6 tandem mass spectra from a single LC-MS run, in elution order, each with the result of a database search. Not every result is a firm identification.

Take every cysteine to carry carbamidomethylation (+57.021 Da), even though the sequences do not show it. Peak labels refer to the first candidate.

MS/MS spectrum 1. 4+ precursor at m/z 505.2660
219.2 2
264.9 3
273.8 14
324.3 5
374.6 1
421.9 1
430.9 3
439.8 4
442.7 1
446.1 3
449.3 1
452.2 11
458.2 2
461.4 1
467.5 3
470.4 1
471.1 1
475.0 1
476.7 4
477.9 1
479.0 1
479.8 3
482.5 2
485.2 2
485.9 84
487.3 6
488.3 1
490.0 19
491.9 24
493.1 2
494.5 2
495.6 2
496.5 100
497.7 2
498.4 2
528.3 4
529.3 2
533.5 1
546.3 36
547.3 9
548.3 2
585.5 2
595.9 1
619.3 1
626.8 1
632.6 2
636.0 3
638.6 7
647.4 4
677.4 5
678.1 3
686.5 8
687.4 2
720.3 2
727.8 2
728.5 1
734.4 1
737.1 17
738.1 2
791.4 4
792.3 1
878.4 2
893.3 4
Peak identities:
- 485.9: b15-H2O^3+
- 546.3: y5
- 491.9: b15^3+
- 490.0: y9^2+
- 737.1: b15^2+
- 273.8: y5^2+
- 452.2: b14-H2O^3+
- 547.3: y5 13C
- 686.5: b14^2+
- 324.3: y6^2+
- 647.4: y6
- 528.3: y5-H2O
- 893.3: b18^2+
- 636.0: b13^2+
- 585.5: b12^2+
- 529.3: y5-H2O 13C
Candidate sequences:
- KADSSPVKAGVETTTPSKQS (prob. 99%)
PTMs: none

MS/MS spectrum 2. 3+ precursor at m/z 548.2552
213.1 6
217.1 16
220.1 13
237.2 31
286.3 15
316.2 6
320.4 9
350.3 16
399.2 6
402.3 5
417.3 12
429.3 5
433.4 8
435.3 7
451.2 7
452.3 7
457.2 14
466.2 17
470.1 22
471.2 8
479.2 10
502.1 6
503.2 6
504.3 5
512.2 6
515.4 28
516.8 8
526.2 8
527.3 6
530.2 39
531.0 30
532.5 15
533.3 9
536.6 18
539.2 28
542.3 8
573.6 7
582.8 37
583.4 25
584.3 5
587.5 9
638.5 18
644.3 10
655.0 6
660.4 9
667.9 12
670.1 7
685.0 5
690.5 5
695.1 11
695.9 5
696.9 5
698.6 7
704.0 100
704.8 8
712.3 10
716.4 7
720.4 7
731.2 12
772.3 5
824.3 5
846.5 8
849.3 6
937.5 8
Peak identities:
- 704.0: y12^2+
- 582.8: y10^2+
- 237.2: b2
- 515.4: y13^3+
- 470.1: y4
- 638.5: y11-H2O^2+
- 466.2: b8^2+
- 350.3: b3
- 457.2: b8-H2O^2+
- 712.3: y6
- 479.2: b4
- 587.5: b10^2+
- 471.2: y4 13C
- 849.3: y7
- 213.1: y2
- 772.3: y13^2+
Candidate sequences:
- VHLEPMSHELPCGH (prob. 99%)
PTMs: only the fixed ones
Protein: Alpha-2-macroglobulin (A2M, P01023)
Position in protein: 459-472

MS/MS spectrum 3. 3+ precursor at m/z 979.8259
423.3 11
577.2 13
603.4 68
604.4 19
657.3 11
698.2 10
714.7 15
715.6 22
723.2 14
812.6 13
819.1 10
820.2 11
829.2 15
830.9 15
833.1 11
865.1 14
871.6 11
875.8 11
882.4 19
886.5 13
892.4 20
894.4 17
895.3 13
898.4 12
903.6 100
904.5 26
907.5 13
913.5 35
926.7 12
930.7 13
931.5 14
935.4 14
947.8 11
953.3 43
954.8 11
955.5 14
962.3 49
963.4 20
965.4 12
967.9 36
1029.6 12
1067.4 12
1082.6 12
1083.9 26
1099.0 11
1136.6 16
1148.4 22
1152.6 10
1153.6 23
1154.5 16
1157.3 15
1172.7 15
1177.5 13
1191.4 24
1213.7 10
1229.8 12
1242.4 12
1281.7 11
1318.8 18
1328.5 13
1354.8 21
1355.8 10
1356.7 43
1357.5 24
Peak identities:
- 953.3: y9
- 913.5: y17^2+
- 1153.6: y11
- 892.4: b17^2+
- 882.4: y8
- 1318.8: b26-H2O^2+
- 1154.5: y11 13C
- 955.5: b9
- 812.6: y15^2+
- 1082.6: y10
- 657.3: b13^2+
- 1281.7: y12
Candidate sequences:
- LREGKQVGSGVTTDQVQAEAKESGPTTY isolated at M+1 (prob. 90%)
PTMs: none

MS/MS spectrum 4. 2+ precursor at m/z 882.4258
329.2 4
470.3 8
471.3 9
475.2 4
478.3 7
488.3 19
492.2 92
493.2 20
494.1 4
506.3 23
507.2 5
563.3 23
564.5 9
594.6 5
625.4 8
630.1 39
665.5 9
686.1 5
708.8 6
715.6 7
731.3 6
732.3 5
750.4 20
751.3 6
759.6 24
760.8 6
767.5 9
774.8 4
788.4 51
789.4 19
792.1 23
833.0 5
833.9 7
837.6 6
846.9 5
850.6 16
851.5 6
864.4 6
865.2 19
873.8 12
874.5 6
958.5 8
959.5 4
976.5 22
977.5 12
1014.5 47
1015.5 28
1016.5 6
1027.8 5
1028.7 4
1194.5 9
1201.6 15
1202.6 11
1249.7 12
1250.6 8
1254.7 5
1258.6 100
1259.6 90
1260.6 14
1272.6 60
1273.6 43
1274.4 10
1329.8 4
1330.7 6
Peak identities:
- 492.2: y4
- 1272.6: b12
- 788.4: y7
- 1014.5: y9
- 1273.6: b12 13C
- 1015.5: y9 13C
- 563.3: y5
- 792.1: b15^2+ or y15-H2O^2+
- 976.5: b9
- 750.4: b7
- 493.2: y4 13C
- 789.4: y7 13C
- 1201.6: b11
- 977.5: b9 13C
- 873.8: p-H2O^2+
- 1202.6: b11 13C
- 564.5: y5 13C
- 958.5: b9-H2O
- 1254.7: b12-H2O
- 475.2: y4-NH3
- 959.5: b9-H2O 13C
Candidate sequences:
- YVTSAPMPEPQAPGRY (prob. 90%)
PTMs: none

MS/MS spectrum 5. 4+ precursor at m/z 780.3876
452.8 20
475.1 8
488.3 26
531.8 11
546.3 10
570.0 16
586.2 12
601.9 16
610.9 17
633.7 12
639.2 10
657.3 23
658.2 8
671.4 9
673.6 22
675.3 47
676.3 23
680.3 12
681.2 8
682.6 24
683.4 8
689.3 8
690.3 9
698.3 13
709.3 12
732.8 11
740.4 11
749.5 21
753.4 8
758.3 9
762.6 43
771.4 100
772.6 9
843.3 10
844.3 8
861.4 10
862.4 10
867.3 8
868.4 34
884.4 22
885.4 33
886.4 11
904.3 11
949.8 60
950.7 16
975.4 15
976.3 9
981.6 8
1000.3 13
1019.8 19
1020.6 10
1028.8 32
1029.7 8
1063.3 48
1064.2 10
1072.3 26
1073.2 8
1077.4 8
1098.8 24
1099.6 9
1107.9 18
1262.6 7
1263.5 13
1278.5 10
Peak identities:
- 949.8: y17^2+
- 1063.3: y20-H2O^2+
- 762.6: y22^3+
- 1028.8: y19^2+
- 1072.3: y20^2+
- 488.3: b9^2+
- 452.8: b8^2+
- 1107.9: y21^2+
- 610.9: b12^2+
- 570.0: y10^2+
- 975.4: b9
- 1000.3: y18^2+
- 531.8: b10^2+
- 904.3: b8
- 976.3: b9 13C
- 758.3: b6-H2O
Candidate sequences:
- CRELGCGAASGTPSGILYEPPAEKEQKVL isolated at M+1 (prob. 80%)
- CRELGCGAASGTPSGILYEPPAEKEQ[Deamidated]KVL (prob. 5%)
- other (prob. 15%)
Protein: CD5 antigen-like (CD5L, O43866)
Position in protein: 62-90

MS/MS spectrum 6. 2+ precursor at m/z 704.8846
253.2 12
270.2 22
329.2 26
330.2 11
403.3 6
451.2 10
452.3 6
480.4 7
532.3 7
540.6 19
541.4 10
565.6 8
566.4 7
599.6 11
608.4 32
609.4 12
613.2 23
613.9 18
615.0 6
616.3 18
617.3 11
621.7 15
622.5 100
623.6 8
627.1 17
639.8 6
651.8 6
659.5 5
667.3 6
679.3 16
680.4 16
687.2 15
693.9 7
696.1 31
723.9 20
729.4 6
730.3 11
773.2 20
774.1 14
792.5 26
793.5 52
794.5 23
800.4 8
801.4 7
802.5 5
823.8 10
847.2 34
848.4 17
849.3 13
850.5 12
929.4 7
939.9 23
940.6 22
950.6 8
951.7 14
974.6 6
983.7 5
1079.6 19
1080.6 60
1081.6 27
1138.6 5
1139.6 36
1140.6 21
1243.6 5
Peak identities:
- 622.5: b11^2+
- 1080.6: b10
- 793.5: b7
- 1139.6: y10
- 696.1: p-H2O^2+
- 1081.6: b10 13C
- 329.2: y2
- 794.5: b7 13C
- 270.2: b2
- 1140.6: y10 13C
- 616.3: y5
- 680.4: b6
- 951.7: b9
- 253.2: b2-NH3
- 609.4: b5
- 800.4: y7
- 480.4: b4
- 929.4: y8
- 729.4: y6
- 1243.6: b11
Candidate sequences:
- LRPIQ[Deamidated]ALGTEYF (prob. 80%)
- LRPIQALGTEYF isolated at M+1 (prob. 10%)
Protein: IgGFc-binding protein (FCGBP, Q9Y6R7)
Position in protein: 133-144

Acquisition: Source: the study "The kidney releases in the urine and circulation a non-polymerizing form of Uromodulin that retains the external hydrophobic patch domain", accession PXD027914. Origin (species): Homo sapiens. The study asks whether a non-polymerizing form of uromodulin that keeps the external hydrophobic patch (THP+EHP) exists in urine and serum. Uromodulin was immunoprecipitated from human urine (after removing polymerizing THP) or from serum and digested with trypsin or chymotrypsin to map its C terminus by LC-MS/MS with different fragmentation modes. Recorded for this sample: method: Orbitrap Fusion Lumos, chymotrypsin digest, CID. The proteins were cleaved with chymotrypsin. Ions fragmented via CID. Fragment masses are of low resolution, good to about 0.5 m/z.